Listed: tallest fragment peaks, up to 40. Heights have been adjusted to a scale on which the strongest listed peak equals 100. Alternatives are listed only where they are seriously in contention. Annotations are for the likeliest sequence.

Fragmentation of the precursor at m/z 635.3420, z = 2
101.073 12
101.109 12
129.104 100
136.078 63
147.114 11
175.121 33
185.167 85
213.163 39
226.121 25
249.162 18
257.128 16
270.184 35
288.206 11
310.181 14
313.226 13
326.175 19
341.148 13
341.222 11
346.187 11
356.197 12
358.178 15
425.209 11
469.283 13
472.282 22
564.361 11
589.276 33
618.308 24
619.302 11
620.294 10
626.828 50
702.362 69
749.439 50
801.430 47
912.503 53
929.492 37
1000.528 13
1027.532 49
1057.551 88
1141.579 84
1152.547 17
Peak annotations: {"175.121": "y1", "288.206": "y2", "564.361": "y4", "749.439": "y6", "912.503": "y7", "1027.532": "y8", "1141.579": "y9", "358.178": "b3", "226.121": "b2-17", "341.148": "b3-17", "101.109": "a1", "626.828": "precursor-17^2+", "101.073": "imm Q", "136.078": "imm Y"}
Likeliest peptide: KNDYGQYLLR
Chance of being right: 99%
PTMs: none
Theoretical neutral mass: 1268.6513 Da
Error: +14.3 ppm
Matched intensity: 38%
Bond coverage: 7 of 9
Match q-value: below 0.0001
Order not fixed by the main ion series: G5-Q6, Y7-L8
Another precursor seems to contribute: VLGAQVLNENGR/2 at m/z 635.36, with b2 213.163, b3 270.184, b4 341.222, y3 346.187, b5 469.283, y5 589.276, y6 702.362, y7 801.430, y8 929.492, y9 1000.528, y10 1057.551

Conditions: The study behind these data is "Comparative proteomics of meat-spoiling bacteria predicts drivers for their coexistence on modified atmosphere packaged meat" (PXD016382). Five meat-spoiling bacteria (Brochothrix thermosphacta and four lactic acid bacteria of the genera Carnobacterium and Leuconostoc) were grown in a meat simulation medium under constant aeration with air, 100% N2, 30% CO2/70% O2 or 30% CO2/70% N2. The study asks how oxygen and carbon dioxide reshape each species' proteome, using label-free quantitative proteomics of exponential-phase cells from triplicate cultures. Conditions of this sample: material: bacterial cells; medium: meat simulation medium; time: exponential growth phase. The sample was digested using trypsin. MS/MS on Q Exactive HF-X, fragmentation by HCD.